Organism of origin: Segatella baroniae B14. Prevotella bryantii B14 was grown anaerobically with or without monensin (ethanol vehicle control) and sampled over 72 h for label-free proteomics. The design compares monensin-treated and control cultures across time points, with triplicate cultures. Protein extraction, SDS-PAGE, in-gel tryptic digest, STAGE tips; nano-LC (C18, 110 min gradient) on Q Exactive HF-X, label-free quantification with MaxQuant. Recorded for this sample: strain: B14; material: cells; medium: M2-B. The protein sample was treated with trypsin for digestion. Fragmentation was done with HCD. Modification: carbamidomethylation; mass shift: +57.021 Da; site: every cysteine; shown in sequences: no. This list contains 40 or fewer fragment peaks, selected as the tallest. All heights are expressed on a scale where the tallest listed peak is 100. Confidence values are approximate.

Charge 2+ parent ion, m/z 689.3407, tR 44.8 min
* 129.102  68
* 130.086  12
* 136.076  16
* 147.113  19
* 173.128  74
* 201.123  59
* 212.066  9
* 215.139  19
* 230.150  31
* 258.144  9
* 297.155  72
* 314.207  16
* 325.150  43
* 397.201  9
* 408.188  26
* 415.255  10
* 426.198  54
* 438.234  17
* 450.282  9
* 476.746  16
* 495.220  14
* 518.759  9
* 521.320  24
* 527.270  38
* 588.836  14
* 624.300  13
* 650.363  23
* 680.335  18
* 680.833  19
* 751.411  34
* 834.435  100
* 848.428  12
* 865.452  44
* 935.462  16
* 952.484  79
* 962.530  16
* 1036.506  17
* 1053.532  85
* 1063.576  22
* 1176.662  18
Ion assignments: 147.113: y1 +K, 450.282: y3 +FR, 521.320: y4 +A, 650.363: y5 +E, 751.411: y6 +T, 865.452: y7 +N, 952.484: y8 +S, 476.746: y8^2, 1053.532: y9 +T, 527.270: y9^2, 212.066: b3 +GD[-18.0106]G, 325.150: b4 +I, 426.198: b5 +T, 129.102: y1-H2O, 130.086: y1-NH3, 848.428: y7-NH3, 935.462: y8-NH3, 1036.506: y9-NH3, 518.759: y9-NH3^2, 408.188: b5-H2O, 495.220: b6-H2O, 297.155: a4, 680.335: parent-H2O^2, 680.833: parent-NH3^2, 215.139: internal IT
Interpretation: GD[-18.0106]GITSNTEAFRK [good, 85%] or other [speculative, 15%]
Mods: dehydration on D2
Precursor mass error: -1.2 ppm
Observed mass: 1376.667 Da
Order taken from the database: G1-G3, F11-R12